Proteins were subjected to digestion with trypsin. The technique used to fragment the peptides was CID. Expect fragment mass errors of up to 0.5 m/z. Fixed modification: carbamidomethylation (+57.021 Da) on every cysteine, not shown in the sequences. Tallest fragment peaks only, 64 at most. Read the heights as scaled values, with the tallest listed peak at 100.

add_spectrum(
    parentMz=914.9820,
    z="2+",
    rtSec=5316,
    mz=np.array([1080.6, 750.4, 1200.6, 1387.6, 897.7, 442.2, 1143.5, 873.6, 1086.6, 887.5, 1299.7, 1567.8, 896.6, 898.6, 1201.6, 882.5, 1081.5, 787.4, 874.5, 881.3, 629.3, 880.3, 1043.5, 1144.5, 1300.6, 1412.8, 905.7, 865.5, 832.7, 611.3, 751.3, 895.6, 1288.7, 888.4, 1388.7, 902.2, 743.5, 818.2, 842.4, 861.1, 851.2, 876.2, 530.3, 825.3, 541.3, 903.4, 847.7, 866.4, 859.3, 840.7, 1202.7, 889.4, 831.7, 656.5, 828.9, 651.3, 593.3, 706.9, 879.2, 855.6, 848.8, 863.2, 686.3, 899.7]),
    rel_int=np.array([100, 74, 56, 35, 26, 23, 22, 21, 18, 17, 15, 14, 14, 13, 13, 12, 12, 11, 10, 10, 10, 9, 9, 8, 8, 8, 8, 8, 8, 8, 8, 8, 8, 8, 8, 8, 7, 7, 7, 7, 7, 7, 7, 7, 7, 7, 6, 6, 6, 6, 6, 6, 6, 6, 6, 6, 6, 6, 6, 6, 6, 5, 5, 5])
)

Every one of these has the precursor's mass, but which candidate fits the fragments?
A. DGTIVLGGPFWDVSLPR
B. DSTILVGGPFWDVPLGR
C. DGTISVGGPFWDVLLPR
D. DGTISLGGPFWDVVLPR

The answer is B, DSTILVGGPFWDVPLGR. b and y ions matched to peaks: 4 for A, 17 for B, 3 for C and 2 for D.

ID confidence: firm
Ion assignments: {"y4": 442.2, "b5": 530.3, "y5": 541.3, "b6-H2O": 611.3, "b6": 629.3, "b7": 686.3, "y13++": 706.9, "b8": 743.5, "y7-NH3": 825.3, "y7": 842.4, "precursor-H2O++": 905.7, "y9": 1086.6, "y10": 1143.5, "y10 isotope": 1144.5, "y11": 1200.6, "y11 isotope": 1201.6, "y12": 1299.7, "y12 isotope": 1300.6, "b13": 1387.6, "b13 isotope": 1388.7, "y13": 1412.8}